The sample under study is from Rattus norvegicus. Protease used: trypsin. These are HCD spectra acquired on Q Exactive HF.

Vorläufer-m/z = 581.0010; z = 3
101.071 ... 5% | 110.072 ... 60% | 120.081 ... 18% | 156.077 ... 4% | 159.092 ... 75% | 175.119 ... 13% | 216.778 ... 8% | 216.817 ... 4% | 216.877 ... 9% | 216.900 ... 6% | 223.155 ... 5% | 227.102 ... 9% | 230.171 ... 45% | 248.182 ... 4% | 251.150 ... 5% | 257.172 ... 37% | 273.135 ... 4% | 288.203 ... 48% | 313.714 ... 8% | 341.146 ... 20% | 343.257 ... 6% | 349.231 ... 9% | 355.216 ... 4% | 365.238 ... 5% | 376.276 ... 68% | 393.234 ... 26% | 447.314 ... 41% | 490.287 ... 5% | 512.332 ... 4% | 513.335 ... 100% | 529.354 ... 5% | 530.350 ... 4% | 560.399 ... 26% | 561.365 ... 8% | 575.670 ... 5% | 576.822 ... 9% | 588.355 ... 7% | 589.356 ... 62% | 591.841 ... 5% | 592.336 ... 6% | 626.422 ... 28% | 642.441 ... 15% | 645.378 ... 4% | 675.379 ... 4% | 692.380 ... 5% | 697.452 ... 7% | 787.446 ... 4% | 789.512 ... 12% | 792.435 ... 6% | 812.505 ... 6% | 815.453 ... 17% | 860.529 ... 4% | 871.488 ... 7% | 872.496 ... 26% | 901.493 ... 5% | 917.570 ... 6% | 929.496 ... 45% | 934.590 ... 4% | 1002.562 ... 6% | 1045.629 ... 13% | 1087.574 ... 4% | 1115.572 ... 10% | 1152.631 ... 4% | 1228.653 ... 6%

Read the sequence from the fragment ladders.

The neutral mass is 1739.981 Da for the 3+ precursor at m/z 581.0010.

y ladder, starting at 19.018 for water plus a proton, read from the C-terminus:
y1 376.276: +357.258 = K(+229.16)
y2 513.335: +137.059 = H
y3 626.422: +113.087 = L/I
y4 812.505: +186.083 = W
y 1152.631: +340.126 = an open gap
Remaining mass between the last y ion and MH+: 588.36 = an open gap

b ions read from the N-terminal end; the starting point is a proton (1.007):
b1 393.234: +392.227 = Y with the terminal +229.16
b2 490.287: +97.053 = P
b3 589.356: +99.069 = V
b5 815.453: +226.097 = tentatively E + P, order unknown
b6 929.496: +114.043 = N
b7 1115.572: +186.076 = W
b8 1228.653: +113.081 = L/I
MH+ - H2O - last b ion: 494.32 = tentatively H + K(+229.16), order unknown

These singly charged ions give only part of the sequence: [TMT6plex]-YPV<gap 226.097>NWLHK[TMT6plex]. L is written for L/I.

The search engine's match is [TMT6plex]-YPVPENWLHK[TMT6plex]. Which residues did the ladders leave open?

PE accounts for the 226.097 gap (calc. 226.095).
Whole peptide: calculated 1739.976 Da, measured 1739.981.

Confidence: firm
Annotated peaks:
513.335  y(2)
159.092  Imm-W
376.276  y(1)
589.356  b(3)
110.072  Imm-H
929.496  b(6)
230.171  whole tag
257.172  y(2)^2
626.422  y(3)
393.234  b(1)
341.146  internal PEN
815.453  b(5)
1115.572  b(7)
576.822  y(7)^2
227.102  internal PE
313.714  y(3)^2
561.365  a(3)
812.505  y(4)
1228.653  b(8)
490.287  b(2)
365.238  a(1)
223.155  internal LH-28
251.150  internal LH
1087.574  a(7)
1152.631  y(7)